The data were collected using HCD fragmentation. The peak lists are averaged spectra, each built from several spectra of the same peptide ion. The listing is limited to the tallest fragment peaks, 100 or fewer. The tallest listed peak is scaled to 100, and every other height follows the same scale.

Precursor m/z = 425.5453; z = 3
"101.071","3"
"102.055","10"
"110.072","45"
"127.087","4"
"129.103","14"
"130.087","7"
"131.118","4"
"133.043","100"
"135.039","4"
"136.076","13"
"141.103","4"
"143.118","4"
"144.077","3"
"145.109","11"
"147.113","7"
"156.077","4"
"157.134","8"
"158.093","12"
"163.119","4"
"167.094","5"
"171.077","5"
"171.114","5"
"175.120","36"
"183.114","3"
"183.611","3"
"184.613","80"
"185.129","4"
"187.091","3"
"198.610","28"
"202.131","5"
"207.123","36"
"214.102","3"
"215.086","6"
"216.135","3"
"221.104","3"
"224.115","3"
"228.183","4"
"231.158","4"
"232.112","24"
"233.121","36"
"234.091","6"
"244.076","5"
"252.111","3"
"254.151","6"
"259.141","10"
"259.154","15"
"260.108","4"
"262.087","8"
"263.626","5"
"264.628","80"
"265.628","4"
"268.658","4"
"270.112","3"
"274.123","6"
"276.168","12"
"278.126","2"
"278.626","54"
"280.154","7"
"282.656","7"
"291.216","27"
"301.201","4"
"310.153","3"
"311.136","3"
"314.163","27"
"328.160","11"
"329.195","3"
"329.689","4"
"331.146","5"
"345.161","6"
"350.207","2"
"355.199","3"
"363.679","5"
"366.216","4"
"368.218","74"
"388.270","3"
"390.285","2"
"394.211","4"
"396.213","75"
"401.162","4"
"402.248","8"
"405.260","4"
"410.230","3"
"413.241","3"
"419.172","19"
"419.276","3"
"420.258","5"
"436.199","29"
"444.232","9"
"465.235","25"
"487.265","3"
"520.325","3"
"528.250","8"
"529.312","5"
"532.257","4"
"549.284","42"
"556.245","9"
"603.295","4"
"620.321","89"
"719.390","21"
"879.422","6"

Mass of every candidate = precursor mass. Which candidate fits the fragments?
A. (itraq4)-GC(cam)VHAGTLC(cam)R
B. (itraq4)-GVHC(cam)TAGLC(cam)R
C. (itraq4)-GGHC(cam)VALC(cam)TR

Answer: C
b and y ions matched: 4 for A, 3 for B and 15 for C.

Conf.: 99%
Interpreted peaks: 110.07 is imm H; 133.04 is imm C(cam); 143.12 is int(VA-CO); 145.11 is intact tag; 157.13 is int(AL-CO); 158.09 is y1-NH3; 171.11 is int(VA); 175.12 is y1; 185.13 is int(AL); 198.61 is b3++; 202.13 is b1; 231.16 is a2; 232.11 is int(C(cam)V-CO); 234.09 is int(C(cam)T-CO); 244.08 is int(C(cam)T-H2O); 259.14 is y2-NH3; 259.15 is b2; 260.11 is int(C(cam)V); 262.09 is int(C(cam)T); 274.12 is int(LC(cam)); 276.17 is y2; 278.63 is b4++; 328.16 is b5++; 331.15 is int(C(cam)VA); 345.16 is int(ALC(cam)); 363.68 is b6++; 368.22 is a3; 396.21 is b3; 419.17 is y3-NH3; 436.20 is y3; 444.23 is int(C(cam)VAL); 528.25 is y9-H2O++; 532.26 is y4-NH3; 549.28 is y4; 556.25 is b4; 603.30 is y5-NH3; 620.32 is y5; 719.39 is y6; 879.42 is y7